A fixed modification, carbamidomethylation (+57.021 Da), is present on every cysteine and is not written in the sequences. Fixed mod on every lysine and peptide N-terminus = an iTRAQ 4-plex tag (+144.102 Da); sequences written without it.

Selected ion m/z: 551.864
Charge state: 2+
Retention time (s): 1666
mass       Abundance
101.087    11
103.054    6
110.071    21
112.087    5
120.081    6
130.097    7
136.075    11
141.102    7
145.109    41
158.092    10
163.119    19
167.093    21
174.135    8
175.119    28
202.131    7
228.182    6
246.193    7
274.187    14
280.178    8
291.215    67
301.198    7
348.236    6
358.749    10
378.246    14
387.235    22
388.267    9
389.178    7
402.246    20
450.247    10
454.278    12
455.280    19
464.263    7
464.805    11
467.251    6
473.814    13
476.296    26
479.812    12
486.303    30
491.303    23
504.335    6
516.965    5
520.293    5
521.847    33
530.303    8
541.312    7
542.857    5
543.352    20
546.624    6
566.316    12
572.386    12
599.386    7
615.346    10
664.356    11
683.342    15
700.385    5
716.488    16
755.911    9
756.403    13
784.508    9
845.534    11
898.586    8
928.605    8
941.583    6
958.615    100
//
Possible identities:
1. LEVIKGR (confidence 90%)
Formula: C44[13C]6H91N13[15N]2O12
Calculated monoisotopic mass: 1101.7114 Da
Backbone bonds with an ion: 5 of 6
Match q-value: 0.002
Protein: Dynein regulatory complex protein 11 (IQCA1, Q86XH1)
Position in protein: 128-134
Organism: Homo sapiens
Residues whose order the peaks leave open: K5-G6
Labelled peaks: 112.087 [R-17 immonium], 145.109 [whole tag], 158.092 [y1-17], 175.119 [y1], 358.749 [y5^2], 387.235 [b2], 464.805 [b6^2], 486.303 [b3], 504.335 [y3], 542.857 [p-18^2], 543.352 [p-17^2], 599.386 [b4], 716.488 [y5], 845.534 [y6], 928.605 [b6]

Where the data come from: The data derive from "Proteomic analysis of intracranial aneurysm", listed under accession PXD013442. Organism: Homo sapiens. Pooled tissue disrupted in liquid nitrogen, lysed in 0.5% SDS/100 mM TEAB, BCA assay; serum pooled and depleted with MARS-14 column; iTRAQ labelling; LC-MS/MS on LTQ Orbitrap. Sample details: material: brain vessel tissue; groups in itraq mix: control and three intracranial aneurysm subgroups (pooled). For digestion, trypsin was used. Fragmentation was carried out by HCD, with LTQ Orbitrap as the instrument.